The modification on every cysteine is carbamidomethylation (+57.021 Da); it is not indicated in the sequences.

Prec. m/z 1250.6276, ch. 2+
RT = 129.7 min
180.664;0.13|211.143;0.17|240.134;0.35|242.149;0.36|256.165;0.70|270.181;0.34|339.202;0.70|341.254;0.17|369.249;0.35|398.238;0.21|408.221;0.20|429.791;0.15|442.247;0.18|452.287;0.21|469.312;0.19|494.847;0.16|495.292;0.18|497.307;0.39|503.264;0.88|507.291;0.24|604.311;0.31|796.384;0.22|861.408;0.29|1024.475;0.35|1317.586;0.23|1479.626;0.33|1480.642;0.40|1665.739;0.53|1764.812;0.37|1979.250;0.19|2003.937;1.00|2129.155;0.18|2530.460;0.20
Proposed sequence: VGVLQPAAVSVYEYYEQTPCVK
Probability correct: 90%
Monoisotopic mass: 2499.2356 Da
Share of listed intensity explained: 69%
Cleavages seen: 9 of 21
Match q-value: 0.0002
Neutral mass: 2499.241 Da
Fragment ions:
- 240.134: int. PAA
- 242.149: int. LQ
- 256.165: b3
- 270.181: int. GVL
- 339.202: int. LQP
- 341.254: a4
- 369.249: b4
- 398.238: int. GVLQ
- 469.312: a5
- 497.307: b5
- 503.264: y4
- 604.311: y5
- 861.408: y7
- 1024.475: y8
- 1665.739: y13
- 1764.812: y14
- 2003.937: y17

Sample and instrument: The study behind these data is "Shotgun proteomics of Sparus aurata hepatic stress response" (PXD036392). The biological material was derived from Sparus aurata. The sample: material: liver; trial: net handling; time: 45 days. Digestion: trypsin. Acquisition was done on Q Exactive.